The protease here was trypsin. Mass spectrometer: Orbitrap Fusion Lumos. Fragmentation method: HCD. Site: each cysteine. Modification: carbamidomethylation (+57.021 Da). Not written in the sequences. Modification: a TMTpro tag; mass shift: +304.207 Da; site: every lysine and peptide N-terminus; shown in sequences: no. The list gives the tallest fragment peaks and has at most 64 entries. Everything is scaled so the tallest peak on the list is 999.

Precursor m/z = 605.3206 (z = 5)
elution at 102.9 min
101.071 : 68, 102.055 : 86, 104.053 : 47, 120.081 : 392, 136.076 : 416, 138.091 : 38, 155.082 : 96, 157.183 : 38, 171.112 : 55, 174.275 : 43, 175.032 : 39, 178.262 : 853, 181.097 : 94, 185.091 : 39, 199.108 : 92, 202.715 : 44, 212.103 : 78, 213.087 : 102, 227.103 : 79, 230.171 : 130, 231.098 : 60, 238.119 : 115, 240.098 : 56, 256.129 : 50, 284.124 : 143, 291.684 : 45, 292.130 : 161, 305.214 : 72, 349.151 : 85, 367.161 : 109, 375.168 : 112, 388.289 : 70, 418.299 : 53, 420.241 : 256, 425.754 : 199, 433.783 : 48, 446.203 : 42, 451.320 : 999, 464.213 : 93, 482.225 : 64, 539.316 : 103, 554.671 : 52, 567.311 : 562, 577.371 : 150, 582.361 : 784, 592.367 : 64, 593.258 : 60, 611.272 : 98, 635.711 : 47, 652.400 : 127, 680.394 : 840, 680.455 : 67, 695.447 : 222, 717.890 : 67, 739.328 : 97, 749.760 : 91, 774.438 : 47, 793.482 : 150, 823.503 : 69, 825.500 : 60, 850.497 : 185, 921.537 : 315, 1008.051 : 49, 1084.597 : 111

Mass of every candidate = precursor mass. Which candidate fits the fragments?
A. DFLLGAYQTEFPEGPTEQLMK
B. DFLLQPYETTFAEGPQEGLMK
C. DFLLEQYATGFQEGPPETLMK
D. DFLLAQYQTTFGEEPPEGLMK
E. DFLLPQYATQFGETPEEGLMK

Selected: A, DFLLGAYQTEFPEGPTEQLMK. Per candidate, the matched b and y ions number 12 for A, 9 for B, 8 for C, 8 for D and 8 for E.

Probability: 99%
Peak assignments:
- Imm-Q, 101.071
- Imm-E, 102.055
- Imm-M, 104.053
- Imm-F, 120.081
- Imm-Y, 136.076
- internal-GP, 155.082
- internal-LG, 171.112
- internal-PT-18, 181.097
- internal-PT, 199.108
- internal-TE-18, 213.087
- internal-PE, 227.103
- internal-TE, 231.098
- internal-GPT-18, 238.119
- internal-GPT, 256.129
- internal-PEG, 284.124
- y2(2+), 291.684
- internal-YQ, 292.130
- cleaved tag, 305.214
- b1, 420.241
- y1, 451.320
- internal-AYQT, 464.213
- internal-PEGPT, 482.225
- a2, 539.316
- b2, 567.311
- y2, 582.361
- internal-PEGPTE, 611.272
- a3, 652.400
- b3, 680.394
- y3, 695.447
- b4, 793.482
- y4, 823.503
- b5, 850.497
- b6, 921.537
- b7, 1084.597